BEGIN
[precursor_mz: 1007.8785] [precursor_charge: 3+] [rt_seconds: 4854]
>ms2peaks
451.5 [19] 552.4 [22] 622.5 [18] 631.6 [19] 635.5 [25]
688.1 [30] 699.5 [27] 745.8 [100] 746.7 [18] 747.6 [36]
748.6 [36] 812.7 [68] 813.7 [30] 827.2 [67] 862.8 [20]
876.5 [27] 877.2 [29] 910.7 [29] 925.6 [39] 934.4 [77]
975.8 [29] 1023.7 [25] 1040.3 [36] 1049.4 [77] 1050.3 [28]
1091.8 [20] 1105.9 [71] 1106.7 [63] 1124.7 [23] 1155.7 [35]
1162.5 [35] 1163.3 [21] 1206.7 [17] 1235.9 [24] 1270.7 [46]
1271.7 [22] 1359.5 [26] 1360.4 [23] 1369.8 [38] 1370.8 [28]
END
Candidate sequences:
#1 (itraq8)-ETLVYLTHLDYVDTEIIM(ox)TK(itraq8), 99%
Modifications: an iTRAQ 8-plex tag on the N-terminus, oxidation on M18 and an iTRAQ 8-plex tag on K20 | Formula: C123[13C]14H221N29[15N]2O42S | Calculated monoisotopic mass: 3020.6242 Da | Precursor error: -3.5 ppm | Backbone bonds with an ion: 15 of 19
What each peak is:
- y1, 451.5
- y2, 552.4
- y3, 699.5
- y4, 812.7
- y5, 925.6
- y7, 1155.7
- y8, 1270.7
- y9, 1369.8
- b4, 747.6
- b5, 910.7
- b6, 1023.7
- b7, 1124.7
- b8++, 631.6
- b9++, 688.1
- b10++, 745.8
- b11++, 827.2
- b12++, 876.5
- b13++, 934.4
- b15++, 1049.4
- b16++, 1105.9
- b17++, 1162.5
- b18++, 1235.9
- b14-H2O++, 975.8
- y4 13C, 813.7
- y8 13C, 1271.7
- y9 13C, 1370.8

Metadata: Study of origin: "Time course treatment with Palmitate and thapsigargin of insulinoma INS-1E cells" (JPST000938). The sample comes from Rattus rattus. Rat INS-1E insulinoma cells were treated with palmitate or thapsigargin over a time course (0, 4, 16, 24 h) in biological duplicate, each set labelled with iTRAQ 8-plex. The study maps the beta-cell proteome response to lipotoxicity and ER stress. Conditions of this sample: material: INS-1E insulinoma cells; strain: INS-1E. The enzyme used for digestion was trypsin. Fragmentation: CID; instrument: LTQ Orbitrap Velos. Fragment masses are of low resolution, good to about 0.5 m/z.